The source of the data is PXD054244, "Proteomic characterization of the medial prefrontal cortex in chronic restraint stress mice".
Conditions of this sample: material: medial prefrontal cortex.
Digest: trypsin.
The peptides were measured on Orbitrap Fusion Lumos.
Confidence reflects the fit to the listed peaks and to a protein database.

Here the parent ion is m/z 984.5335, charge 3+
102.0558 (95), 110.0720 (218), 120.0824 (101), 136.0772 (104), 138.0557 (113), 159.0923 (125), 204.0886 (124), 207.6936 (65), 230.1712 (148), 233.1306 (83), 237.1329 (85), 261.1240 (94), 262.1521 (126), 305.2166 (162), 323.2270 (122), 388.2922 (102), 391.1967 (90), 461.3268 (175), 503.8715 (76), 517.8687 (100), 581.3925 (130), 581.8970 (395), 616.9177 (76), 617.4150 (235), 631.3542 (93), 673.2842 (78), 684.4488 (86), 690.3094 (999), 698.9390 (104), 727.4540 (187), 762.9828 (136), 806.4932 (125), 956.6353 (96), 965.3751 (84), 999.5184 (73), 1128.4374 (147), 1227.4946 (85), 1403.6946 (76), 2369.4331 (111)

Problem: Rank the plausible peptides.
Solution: [TMTpro]-K[TMTpro]LAIQAYGASIVYC[Carbamidomethyl]DPSDESR (prob. 0.90)

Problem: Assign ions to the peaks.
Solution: 102.0558 [Imm-E] | 136.0772 [Imm-Y] | 262.1521 [y2] | 305.2166 [whole tag] | 391.1967 [y3] | 461.3268 [b3²⁺] | 517.8687 [b4²⁺] | 581.8970 [b5²⁺] | 617.4150 [b6²⁺] | 673.2842 [y6-NH3] | 690.3094 [y6] | 698.9390 [b7²⁺] | 727.4540 [b8²⁺] | 762.9828 [b9²⁺] | 806.4932 [b10²⁺] | 965.3751 [y8] | 1128.4374 [y9] | 1227.4946 [y10]